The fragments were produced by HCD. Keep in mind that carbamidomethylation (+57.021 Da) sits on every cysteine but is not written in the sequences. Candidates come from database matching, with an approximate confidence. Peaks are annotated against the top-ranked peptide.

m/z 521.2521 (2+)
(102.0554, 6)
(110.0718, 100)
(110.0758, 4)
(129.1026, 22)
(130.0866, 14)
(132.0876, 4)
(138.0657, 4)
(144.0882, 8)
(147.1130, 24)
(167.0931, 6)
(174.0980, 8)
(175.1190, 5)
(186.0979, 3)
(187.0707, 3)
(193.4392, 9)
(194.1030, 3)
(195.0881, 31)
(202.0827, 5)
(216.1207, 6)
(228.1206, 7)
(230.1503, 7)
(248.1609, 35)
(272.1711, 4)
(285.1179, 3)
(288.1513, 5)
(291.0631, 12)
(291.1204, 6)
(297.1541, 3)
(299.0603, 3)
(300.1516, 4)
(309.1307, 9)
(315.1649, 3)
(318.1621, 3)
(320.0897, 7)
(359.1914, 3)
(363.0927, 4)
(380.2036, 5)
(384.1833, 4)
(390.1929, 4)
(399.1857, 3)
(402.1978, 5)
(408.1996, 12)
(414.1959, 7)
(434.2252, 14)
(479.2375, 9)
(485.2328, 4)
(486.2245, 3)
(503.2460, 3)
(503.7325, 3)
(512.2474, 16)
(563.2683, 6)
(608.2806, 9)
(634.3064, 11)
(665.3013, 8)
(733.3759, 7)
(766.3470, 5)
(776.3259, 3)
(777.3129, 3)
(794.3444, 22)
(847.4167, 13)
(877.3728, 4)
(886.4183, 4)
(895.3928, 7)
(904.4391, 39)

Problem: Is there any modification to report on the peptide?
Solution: No, none.

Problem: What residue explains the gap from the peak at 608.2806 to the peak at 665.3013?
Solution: For a gap of 57.0207, the match is glycine (G), with residue mass 57.0215.

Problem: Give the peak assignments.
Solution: imm(H) at 110.0718, y9 at 904.4391, y2 at 248.1609, b2 at 195.0881, y1 at 147.1130, b8 at 794.3444, y1-H2O at 129.1026, p-H2O^2 at 512.2474, y4 at 434.2252, y1-NH3 at 130.0866, y8 at 847.4167, b4 at 408.1996, y6 at 634.3064, b6 at 608.2806, b5 at 479.2375, b3 at 309.1307, b7 at 665.3013, y7 at 733.3759, int. NVAE at 414.1959, y2-H2O at 230.1503, b9 at 895.3928, imm(E) at 102.0554, y5 at 563.2683, a2 at 167.0931, b3-H2O at 291.1204, a4 at 380.2036, a8 at 766.3470, b4-H2O at 390.1929, y3-H2O at 359.1914, b8-NH3 at 777.3129, int. EG at 187.0707

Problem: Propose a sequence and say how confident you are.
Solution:
  HGNVAEGETK [99%]

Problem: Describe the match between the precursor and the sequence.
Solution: The m/z calculates to 521.2516, so the error is +0.9 ppm.